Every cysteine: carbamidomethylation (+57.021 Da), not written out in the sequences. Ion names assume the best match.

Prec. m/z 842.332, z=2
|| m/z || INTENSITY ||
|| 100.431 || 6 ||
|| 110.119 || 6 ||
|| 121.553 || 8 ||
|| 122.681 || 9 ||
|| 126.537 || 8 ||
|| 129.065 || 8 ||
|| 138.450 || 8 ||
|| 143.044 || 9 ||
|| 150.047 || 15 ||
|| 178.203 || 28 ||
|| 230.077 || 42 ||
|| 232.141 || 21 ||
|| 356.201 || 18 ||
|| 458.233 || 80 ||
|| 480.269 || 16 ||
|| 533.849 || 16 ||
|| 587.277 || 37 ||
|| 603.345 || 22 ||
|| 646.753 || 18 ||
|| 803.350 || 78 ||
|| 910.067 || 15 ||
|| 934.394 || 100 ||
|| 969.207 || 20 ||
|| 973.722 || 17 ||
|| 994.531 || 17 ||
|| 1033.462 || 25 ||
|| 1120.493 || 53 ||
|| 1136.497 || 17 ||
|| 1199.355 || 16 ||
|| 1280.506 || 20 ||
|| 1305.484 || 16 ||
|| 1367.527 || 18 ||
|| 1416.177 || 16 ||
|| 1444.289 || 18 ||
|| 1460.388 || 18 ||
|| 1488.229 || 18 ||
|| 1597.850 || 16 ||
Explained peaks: [(230.077, "b2+"), (232.141, "y2+"), (458.233, "y4+"), (587.277, "y5+"), (803.350, "y7+"), (934.394, "y8+"), (1033.462, "y9+"), (1120.493, "y10+"), (1305.484, "b12-H2O+")]
Hits:
1. DNSSCSVMSEEPEGR - high, 99%
Modified residues: only the fixed ones | Molecular formula: C63H102N20O30S2 | Monoisotopic mass: 1682.6512 Da | Matched intensity: 52% | Precursor neutral mass: 1682.649 Da | Stretches of unproven order: D1-N2, S3-C5, S9-E10, P12-E13, G14-R15

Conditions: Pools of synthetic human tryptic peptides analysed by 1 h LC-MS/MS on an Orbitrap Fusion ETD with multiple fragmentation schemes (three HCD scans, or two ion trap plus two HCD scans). Conditions of this sample: run type: standard. Peptides were fragmented with HCD. These are synthetic peptides, not a digest.